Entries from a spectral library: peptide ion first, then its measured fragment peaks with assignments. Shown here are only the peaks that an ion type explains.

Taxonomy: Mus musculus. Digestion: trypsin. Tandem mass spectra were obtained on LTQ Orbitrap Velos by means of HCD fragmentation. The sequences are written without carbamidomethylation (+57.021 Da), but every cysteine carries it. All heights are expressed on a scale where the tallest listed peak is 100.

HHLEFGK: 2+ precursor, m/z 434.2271
110.071 = 100.0 <Imm-H>,
84.081 = 37.0 <Imm-K-NH3>,
129.102 = 37.0 <y1-H2O>,
120.081 = 31.4 <Imm-F>,
86.097 = 27.7 <Imm-L/I>,
275.125 = 26.8 <b2>,
204.134 = 23.9 <y2>,
130.086 = 21.4 <y1-NH3>,
147.112 = 18.7 <y1>,
251.150 = 16.4 <HL internal>,
351.203 = 13.2 <y3>,
370.198 = 12.0 <b3-H2O>,
362.184 = 11.8 <HLE-H2O internal>,
223.155 = 11.6 <HL-CO internal>,
186.123 = 9.7 <y2-H2O>,
247.129 = 6.1 <a2>,
480.246 = 5.3 <y4>,
380.193 = 5.2 <HLE internal>,
365.694 = 5.2 <y6++>,
243.133 = 4.9 <LE internal>,
462.235 = 4.1 <y4-H2O>,
517.255 = 4.0 <b4>,
84.045 = 4.0 <Imm-E-H2O>,
593.329 = 3.4 <y5>,
102.056 = 3.1 <Imm-E>,
388.214 = 2.8 <b3>,
259.132 = 2.8 <b4++>,
187.108 = 2.4 <y2-NH3>,
215.138 = 2.2 <LE-CO internal>,
730.390 = 2.1 <y6>,
101.108 = 2.0 <Imm-K>
Confidence in the match: firm

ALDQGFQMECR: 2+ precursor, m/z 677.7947
175.119 = 100.0 <y1>,
157.133 = 51.8 <a2>,
927.377 = 30.0 <y7>,
335.148 = 23.2 <y2>,
185.128 = 19.0 <b2>,
595.224 = 18.1 <y4>,
723.281 = 18.0 <y5>,
101.071 = 17.4 <Imm-Q>,
870.364 = 14.1 <y6>,
120.081 = 12.6 <Imm-F>,
158.092 = 11.9 <y1-NH3>,
1038.416 = 9.2 <y8-NH3>,
464.192 = 9.0 <y3>,
706.263 = 8.5 <y5-NH3>,
301.112 = 8.1 <DQG internal>,
112.087 = 7.9 <Imm-R-NH3>,
1170.461 = 7.0 <y9>,
318.123 = 6.7 <y2-NH3>
Confidence in the match: firm

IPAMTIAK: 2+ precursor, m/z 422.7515
86.097 = 100.0 <Imm-L/I>,
70.066 = 90.1 <Imm-P>,
129.102 = 38.8 <y1-H2O>,
169.097 = 30.5 <PA internal>,
141.102 = 26.7 <PA-CO internal>,
366.209 = 26.7 <y7++>,
147.112 = 20.9 <y1>,
218.149 = 20.7 <y2>,
84.081 = 20.4 <Imm-K-NH3>,
634.357 = 16.7 <y6>,
130.086 = 15.7 <y1-NH3>,
401.184 = 14.9 <PAMT internal>,
563.322 = 12.5 <y5>,
304.131 = 11.0 <AMT internal>,
300.139 = 11.0 <PAM internal>,
74.061 = 10.8 <Imm-T>,
183.149 = 9.6 <a2>,
432.280 = 8.8 <y4>,
331.235 = 7.8 <y3>,
211.144 = 4.6 <b2>,
201.125 = 4.5 <y2-NH3>,
187.144 = 4.1 <TI-CO internal>,
215.139 = 3.9 <TI internal>,
233.095 = 3.8 <MT internal>,
200.140 = 3.7 <y2-H2O>,
203.085 = 3.3 <AM internal>,
104.053 = 3.2 <Imm-M>,
514.266 = 3.2 <b5>
Confidence in the match: firm

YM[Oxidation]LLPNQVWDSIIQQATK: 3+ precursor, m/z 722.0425
424.190 = 100.0 <b3>,
311.103 = 63.3 <b2>,
537.273 = 58.6 <b4>,
340.163 = 54.1 <PNQ internal>,
159.094 = 52.6 <Imm-W>,
688.403 = 48.2 <y6>,
558.286 = 30.7 <y5-NH3>,
575.314 = 28.3 <y5>,
509.279 = 28.0 <a4>,
888.502 = 25.1 <y8>,
429.236 = 25.0 <DSII internal>,
1003.529 = 24.2 <y9>,
447.254 = 23.3 <y4>,
298.139 = 19.4 <DSI-H2O internal>,
430.225 = 18.9 <y4-NH3>,
319.198 = 14.7 <y3>,
248.160 = 14.4 <y2>,
1189.599 = 14.3 <y10>,
439.229 = 13.5 <PNQV internal>,
316.147 = 13.4 <DSI internal>,
876.414 = 13.3 <b7>
Confidence in the match: firm

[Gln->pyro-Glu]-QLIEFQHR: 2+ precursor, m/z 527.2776
86.097 = 100.0 <Imm-L/I>,
175.119 = 28.4 <y1>,
120.081 = 25.6 <Imm-F>,
110.072 = 16.3 <Imm-H>,
84.045 = 16.2 <a1>,
587.305 = 14.7 <y4>,
102.055 = 13.6 <Imm-E>,
716.349 = 10.8 <y5>,
197.129 = 10.0 <a2>,
101.071 = 9.0 <Imm-Q>,
243.134 = 8.1 <IE internal>,
312.179 = 7.6 <y2>,
440.238 = 7.5 <y3>,
158.091 = 4.8 <y1-NH3>,
207.114 = 3.7 <b2-H2O>,
310.214 = 3.6 <a3>,
225.125 = 3.5 <b2>,
338.206 = 3.5 <b3>,
423.211 = 3.4 <y3-NH3>,
295.151 = 3.2 <y2-NH3>,
112.087 = 2.8 <Imm-R-NH3>,
570.282 = 2.5 <y4-NH3>,
698.339 = 2.3 <y5-H2O>
Confidence in the match: firm